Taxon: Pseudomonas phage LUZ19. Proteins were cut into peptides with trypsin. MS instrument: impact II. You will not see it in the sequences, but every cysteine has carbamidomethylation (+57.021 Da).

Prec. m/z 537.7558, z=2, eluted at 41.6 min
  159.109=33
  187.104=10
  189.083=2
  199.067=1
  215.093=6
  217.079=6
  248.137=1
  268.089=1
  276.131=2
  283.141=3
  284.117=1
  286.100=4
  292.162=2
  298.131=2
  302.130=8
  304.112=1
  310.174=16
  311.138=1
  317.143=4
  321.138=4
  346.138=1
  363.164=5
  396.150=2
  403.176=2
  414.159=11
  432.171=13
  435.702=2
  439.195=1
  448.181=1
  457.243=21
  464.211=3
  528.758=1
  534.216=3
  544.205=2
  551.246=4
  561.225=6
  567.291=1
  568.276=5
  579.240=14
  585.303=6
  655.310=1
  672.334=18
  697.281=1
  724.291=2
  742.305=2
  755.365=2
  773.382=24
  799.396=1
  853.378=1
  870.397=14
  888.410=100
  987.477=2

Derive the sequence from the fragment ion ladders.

Precursor: m/z 537.7558; charge: 2+; neutral mass: 1073.497 Da.

y series read C-terminus first; origin at water plus a proton (19.018):
y2 310.174: +291.156 = perhaps K + Y (order unknown)
y3 457.243: +147.069 = F
y4 585.303: +128.060 = Q
y5 672.334: +87.031 = S
y6 773.382: +101.048 = T
y7 888.410: +115.028 = D
y8 987.477: +99.067 = V
The gap from the last y ion to the whole peptide (MH+) is 87.03, which corresponds to S

Beginning at a proton (1.007), read the b ions from the N-terminus:
b? 187.104: +186.097 = perhaps W, or S + V (order unknown)
b? 302.130: +115.026 = D
b? 403.176: +101.046 = T

Result: SVDTSQF(291.156 Da), incomplete where a mass is shown.

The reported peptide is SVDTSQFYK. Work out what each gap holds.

YK accounts for the 291.156 gap (calc. 291.158).
Its calculated mass is 1073.503 Da, and the precursor gives 1073.497.

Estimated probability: 99%
Peak annotations: 187.10 -> b2; 248.14 -> internal-QF-CO; 276.13 -> internal-QF; 283.14 -> internal-FY-CO; 286.10 -> internal-DTS-H2O; 292.16 -> y2-H2O; 302.13 -> b3; 304.11 -> internal-DTS; 310.17 -> y2; 311.14 -> internal-FY; 317.14 -> internal-TSQ; 363.16 -> internal-SQF; 403.18 -> b4; 432.17 -> internal-DTSQ; 435.70 -> y7-H2O++; 439.20 -> internal-QFY; 457.24 -> y3; 464.21 -> internal-TSQF; 528.76 -> parent-H2O++; 567.29 -> y4-H2O; 568.28 -> y4-NH3; 585.30 -> y4; 655.31 -> y5-NH3; 672.33 -> y5; 755.37 -> y6-H2O; 773.38 -> y6; 870.40 -> y7-H2O; 888.41 -> y7; 987.48 -> y8